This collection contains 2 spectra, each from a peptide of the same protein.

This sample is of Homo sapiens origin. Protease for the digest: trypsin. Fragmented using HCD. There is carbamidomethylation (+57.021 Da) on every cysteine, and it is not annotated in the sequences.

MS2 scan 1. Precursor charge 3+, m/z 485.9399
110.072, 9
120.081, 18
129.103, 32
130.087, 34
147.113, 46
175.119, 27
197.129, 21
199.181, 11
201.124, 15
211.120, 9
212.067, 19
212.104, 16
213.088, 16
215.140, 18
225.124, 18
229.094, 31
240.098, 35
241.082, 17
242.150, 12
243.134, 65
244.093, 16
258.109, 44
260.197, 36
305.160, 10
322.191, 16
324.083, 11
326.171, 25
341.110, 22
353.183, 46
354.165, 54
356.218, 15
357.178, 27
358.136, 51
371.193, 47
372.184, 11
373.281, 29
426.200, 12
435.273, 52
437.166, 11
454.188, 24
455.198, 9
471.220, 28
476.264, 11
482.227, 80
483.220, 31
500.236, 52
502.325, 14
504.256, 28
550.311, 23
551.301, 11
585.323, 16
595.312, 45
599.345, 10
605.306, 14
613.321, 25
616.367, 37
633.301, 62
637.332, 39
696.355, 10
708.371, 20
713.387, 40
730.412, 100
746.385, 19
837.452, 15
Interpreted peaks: {"y1 +K": 147.113, "y2 +L": 260.197, "y3 +L": 373.281, "y4 +E": 502.325, "y5 +N": 616.367, "y6 +N": 730.412, "b2 +QE": 258.109, "b3 +L": 371.193, "b4 +E": 500.236, "b5 +L": 613.321, "y1-H2O": 129.103, "y1-NH3": 130.087, "y5-NH3": 599.345, "y6-NH3": 713.387, "b2-H2O": 240.098, "b2-NH3": 241.082, "b3-H2O": 353.183, "b3-NH3": 354.165, "b4-H2O": 482.227, "b5-H2O": 595.312, "a5": 585.323, "int EL-CO": 215.140, "int EL-H2O": 225.124, "int NN": 229.094, "int EL": 243.134, "int NE": 244.093, "int LEL": 356.218, "int NEL": 357.178, "int NNE": 358.136, "int LNNE": 471.220}
Peptide call: QELELLNNELLK
ID confidence: 0.99
Competing matches: none found

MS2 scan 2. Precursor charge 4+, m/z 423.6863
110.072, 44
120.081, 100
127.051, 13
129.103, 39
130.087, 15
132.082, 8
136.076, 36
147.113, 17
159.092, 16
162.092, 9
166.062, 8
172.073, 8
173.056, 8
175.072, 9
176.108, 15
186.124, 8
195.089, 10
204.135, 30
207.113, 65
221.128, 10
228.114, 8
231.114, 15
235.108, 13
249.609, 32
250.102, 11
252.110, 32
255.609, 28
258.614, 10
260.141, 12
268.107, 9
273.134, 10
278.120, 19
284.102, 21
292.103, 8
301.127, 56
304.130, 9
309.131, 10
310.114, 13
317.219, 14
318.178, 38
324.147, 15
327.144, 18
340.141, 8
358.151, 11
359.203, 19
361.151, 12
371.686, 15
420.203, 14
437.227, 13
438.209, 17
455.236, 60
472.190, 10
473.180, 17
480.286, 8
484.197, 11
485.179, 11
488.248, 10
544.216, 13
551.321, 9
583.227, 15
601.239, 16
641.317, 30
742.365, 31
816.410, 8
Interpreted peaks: {"y1 +K": 147.113, "y2 +G": 204.135, "y3 +N": 318.178, "y4 +H": 455.236, "y5 +W": 641.317, "y6 +T": 742.365, "y6++": 371.686, "b2 +YH": 301.127, "b3 +G": 358.151, "b4 +N(deam)": 473.180, "b5 +A": 544.216, "b6 +G": 601.239, "y1-H2O": 129.103, "y1-NH3": 130.087, "y2-H2O": 186.124, "y4-H2O": 437.227, "y4-NH3": 438.209, "b3-H2O": 340.141, "b6-H2O": 583.227, "a2": 273.134, "int NG": 172.073, "int GN(deam)": 173.056, "int HG": 195.089, "int SF-CO": 207.113, "int SF": 235.108, "int HN": 252.110, "int HNG": 309.131, "int HGN(deam)": 310.114, "int WH": 324.147, "Imm-H": 110.072, "Imm-F": 120.081, "Imm-Y": 136.076, "Imm-W": 159.092}
Peptide call: YHGN(deam)AGDSFTWHNGK
ID confidence: 0.99
Competing matches: none found

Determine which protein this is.
Angiopoietin-related protein 2 (ANGPTL2, Q9UKU9).

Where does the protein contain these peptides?
QELELLNNELLK (87-98), YHGNAGDSFTWHNGK (400-414).

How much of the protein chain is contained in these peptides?
They account for 27 of the protein's 493 residues (5%).